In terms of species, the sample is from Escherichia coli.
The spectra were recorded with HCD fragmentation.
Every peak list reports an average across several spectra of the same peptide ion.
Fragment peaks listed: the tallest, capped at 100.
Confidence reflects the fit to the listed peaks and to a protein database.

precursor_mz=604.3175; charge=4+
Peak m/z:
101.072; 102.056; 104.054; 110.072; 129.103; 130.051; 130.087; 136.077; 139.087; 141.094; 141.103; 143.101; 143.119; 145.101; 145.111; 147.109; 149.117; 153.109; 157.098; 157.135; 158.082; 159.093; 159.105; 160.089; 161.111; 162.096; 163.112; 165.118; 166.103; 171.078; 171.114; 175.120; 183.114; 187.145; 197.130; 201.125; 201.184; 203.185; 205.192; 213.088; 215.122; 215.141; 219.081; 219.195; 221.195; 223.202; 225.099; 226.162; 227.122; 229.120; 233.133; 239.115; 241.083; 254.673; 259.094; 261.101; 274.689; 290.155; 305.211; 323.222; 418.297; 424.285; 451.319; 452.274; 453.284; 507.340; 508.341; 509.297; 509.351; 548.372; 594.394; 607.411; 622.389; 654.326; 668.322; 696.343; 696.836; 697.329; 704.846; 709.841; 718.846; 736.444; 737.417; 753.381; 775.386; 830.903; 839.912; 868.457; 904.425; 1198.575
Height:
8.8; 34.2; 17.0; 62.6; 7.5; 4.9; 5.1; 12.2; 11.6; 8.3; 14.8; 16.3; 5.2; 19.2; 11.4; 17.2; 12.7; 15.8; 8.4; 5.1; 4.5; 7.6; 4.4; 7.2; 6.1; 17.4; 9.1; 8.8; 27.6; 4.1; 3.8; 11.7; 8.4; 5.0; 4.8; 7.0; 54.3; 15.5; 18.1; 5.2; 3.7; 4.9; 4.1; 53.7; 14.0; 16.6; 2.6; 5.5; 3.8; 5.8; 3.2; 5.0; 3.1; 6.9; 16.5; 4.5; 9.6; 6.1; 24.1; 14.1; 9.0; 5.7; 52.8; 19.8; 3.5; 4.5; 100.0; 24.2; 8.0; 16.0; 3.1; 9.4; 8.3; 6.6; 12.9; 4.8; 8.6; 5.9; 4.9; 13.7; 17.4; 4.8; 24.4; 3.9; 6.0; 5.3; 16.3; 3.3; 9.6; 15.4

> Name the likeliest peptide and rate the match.
(+304.21)-FGIDMNTDHTLEEVGK(+304.21) [0.99]

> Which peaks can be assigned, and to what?
  508.341 y2
  110.072 imm H
  451.319 y1
  102.056 imm E
  737.417 b4
  509.297 b2
  305.211 intact tag
  718.846 b10^2+
  104.054 imm M
  839.912 b12^2+
  1198.575 b8
  709.841 b10-18^2+
  668.322 b9^2+
  904.425 b13^2+
  607.411 y3
  622.389 b3
  509.351 y2 M+1
  254.673 y2^2+
  775.386 b11^2+
  424.285 a1
  226.162 y1^2+
  830.903 b12-18^2+
  736.444 y4
  868.457 b5
  594.394 a3

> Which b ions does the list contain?
b2, b3, b4, b5, b8, b9, b10, b11, b12 and b13.

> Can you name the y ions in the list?
y1, y2, y3 and y4.

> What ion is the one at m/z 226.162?
The m/z 226.162 peak is y1^2+, meaning the last residue (K), charge 2+.